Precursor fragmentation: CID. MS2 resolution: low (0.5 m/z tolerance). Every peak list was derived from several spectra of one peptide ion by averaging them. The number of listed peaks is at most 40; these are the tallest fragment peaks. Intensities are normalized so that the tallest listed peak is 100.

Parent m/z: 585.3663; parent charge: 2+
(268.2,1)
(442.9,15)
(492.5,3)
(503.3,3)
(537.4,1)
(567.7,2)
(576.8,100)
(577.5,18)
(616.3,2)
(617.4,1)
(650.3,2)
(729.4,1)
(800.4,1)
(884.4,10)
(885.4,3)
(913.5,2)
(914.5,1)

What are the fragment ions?
503.3 [y4]; 913.5 [y8]; 650.3 [b6-NH3]; 576.8 [prec-H2O(2+)]; 914.5 [y8 13C]

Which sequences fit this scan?
QKLALIEVQK (confidence 0.99)

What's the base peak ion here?
m/z 576.8 = prec-H2O(2+); the whole peptide after loss of water.